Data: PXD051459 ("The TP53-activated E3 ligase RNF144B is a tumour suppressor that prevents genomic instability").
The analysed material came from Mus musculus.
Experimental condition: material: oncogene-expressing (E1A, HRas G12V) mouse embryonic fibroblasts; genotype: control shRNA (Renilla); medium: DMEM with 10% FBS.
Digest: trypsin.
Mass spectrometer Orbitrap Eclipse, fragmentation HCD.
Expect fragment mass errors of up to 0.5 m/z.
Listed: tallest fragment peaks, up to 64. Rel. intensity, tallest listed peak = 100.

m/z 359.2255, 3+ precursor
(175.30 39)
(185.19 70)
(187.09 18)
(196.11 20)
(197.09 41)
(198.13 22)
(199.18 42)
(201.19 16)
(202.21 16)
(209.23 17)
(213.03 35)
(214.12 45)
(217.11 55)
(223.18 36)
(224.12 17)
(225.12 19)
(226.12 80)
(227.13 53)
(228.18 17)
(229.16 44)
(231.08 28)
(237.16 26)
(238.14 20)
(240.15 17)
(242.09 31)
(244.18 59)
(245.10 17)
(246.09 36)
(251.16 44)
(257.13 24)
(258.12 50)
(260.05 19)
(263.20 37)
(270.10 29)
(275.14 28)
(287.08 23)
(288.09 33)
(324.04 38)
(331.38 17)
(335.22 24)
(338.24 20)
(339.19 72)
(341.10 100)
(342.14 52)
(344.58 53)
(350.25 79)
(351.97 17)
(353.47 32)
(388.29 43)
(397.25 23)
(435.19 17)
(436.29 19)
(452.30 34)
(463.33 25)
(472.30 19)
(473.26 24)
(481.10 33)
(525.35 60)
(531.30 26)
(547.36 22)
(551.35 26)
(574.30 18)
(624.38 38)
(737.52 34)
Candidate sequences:
1. PQIIVHIQK	0.99
Mods: none
Calculated monoisotopic mass: 1074.6550 Da
Marked peaks:
(175.30 39) "unknown"
(185.19 70) "unknown"
(187.09 18) "unknown"
(196.11 20) "unknown"
(197.09 41) "unknown"
(198.13 22) "unknown"
(199.18 42) "unknown"
(201.19 16) "unknown"
(202.21 16) "unknown"
(209.23 17) "unknown"
(213.03 35) "unknown"
(214.12 45) "unknown"
(217.11 55) "unknown"
(223.18 36) "unknown"
(224.12 17) "unknown"
(225.12 19) "unknown"
(226.12 80) "b2"
(227.13 53) "unknown"
(228.18 17) "unknown"
(229.16 44) "unknown"
(231.08 28) "unknown"
(237.16 26) "unknown"
(238.14 20) "unknown"
(240.15 17) "unknown"
(242.09 31) "unknown"
(244.18 59) "unknown"
(245.10 17) "unknown"
(246.09 36) "unknown"
(251.16 44) "unknown"
(257.13 24) "y2-H2O"
(258.12 50) "unknown"
(260.05 19) "unknown"
(263.20 37) "y4^2"
(270.10 29) "unknown"
(275.14 28) "y2"
(287.08 23) "unknown"
(288.09 33) "unknown"
(324.04 38) "unknown"
(331.38 17) "unknown"
(335.22 24) "unknown"
(338.24 20) "unknown"
(339.19 72) "b3"
(341.10 100) "unknown"
(342.14 52) "unknown"
(344.58 53) "b6^2"
(350.25 79) "unknown"
(351.97 17) "unknown"
(353.47 32) "prec-H2O^3"
(388.29 43) "y3"
(397.25 23) "unknown"
(435.19 17) "unknown"
(436.29 19) "unknown"
(452.30 34) "b4"
(463.33 25) "unknown"
(472.30 19) "unknown"
(473.26 24) "unknown"
(481.10 33) "unknown"
(525.35 60) "y4"
(531.30 26) "unknown"
(547.36 22) "unknown"
(551.35 26) "b5"
(574.30 18) "unknown"
(624.38 38) "y5"
(737.52 34) "y6"